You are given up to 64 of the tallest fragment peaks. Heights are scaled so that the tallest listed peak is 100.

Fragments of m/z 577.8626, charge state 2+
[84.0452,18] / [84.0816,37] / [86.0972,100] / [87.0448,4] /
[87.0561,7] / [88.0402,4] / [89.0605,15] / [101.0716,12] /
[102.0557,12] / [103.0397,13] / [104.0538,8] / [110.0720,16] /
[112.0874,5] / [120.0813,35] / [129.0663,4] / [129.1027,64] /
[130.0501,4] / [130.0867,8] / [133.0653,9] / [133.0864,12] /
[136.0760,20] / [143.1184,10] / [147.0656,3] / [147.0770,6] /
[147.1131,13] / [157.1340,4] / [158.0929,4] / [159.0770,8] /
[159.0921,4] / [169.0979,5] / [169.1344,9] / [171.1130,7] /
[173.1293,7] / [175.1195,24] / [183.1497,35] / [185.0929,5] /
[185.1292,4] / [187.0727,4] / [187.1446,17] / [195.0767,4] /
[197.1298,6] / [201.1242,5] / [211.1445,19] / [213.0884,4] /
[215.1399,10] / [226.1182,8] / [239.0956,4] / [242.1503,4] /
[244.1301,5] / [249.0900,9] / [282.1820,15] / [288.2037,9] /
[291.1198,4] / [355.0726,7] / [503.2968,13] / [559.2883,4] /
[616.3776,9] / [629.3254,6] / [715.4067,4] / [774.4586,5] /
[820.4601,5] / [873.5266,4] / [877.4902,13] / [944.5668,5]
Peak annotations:
mz,ion
84.08,imm K-NH3
86.10,imm L/I
129.10,y1-H2O
130.09,y1-NH3
147.11,y1
183.15,a2
211.14,b2
242.15,internal AGL
282.18,b3
774.46,y8
873.53,y9
944.57,y10
Proposed peptide: PLAVTAGLATLK - about even
Precursor neutral mass: 1153.711 Da

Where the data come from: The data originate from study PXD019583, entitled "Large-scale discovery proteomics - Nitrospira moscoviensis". The origin of the sample is Nitrospira moscoviensis. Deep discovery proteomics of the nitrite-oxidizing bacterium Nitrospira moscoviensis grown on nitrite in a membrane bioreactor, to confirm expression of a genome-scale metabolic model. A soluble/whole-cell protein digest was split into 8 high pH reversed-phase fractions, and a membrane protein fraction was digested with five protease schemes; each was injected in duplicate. The peptides result from digestion with trypsin. Acquisition instrument: Q Exactive.